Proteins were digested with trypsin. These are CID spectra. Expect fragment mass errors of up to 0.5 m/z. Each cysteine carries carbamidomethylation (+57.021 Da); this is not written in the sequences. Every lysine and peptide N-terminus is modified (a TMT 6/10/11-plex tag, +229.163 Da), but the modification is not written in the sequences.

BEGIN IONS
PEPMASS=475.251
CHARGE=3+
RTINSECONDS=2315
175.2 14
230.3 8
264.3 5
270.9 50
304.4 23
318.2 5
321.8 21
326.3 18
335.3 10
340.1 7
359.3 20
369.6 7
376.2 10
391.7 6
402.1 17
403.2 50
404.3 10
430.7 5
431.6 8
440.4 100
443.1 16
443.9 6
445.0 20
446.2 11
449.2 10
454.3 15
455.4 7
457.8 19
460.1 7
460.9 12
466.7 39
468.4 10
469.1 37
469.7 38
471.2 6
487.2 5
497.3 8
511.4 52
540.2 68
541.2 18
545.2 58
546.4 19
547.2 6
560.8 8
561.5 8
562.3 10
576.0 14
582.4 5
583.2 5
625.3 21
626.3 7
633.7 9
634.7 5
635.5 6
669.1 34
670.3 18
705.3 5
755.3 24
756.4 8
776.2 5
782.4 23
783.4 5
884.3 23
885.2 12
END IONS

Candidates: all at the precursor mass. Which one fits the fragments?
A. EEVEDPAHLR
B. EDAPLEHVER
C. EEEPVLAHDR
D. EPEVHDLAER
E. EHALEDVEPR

Option B. b and y ion matches: 4 for A, 17 for B, 5 for C, 6 for D and 3 for E.

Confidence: near certain
Ions assigned:
y1 175.2
y4 2+ 270.9
y5 2+ 335.3
b1 359.3
y6 2+ 391.7
y3 403.2
y3 isotope 404.3
y7 2+ 440.4
b6 2+ 443.1
precursor-H2O 3+ 469.1
b7 2+ 511.4
y4 540.2
y4 isotope 541.2
b3 545.2
b3 isotope 546.4
b8 2+ 560.8
b9 2+ 625.3
y5 669.1
y5 isotope 670.3
b5 755.3
b5 isotope 756.4
y6 782.4
y6 isotope 783.4
b6 884.3
b6 isotope 885.2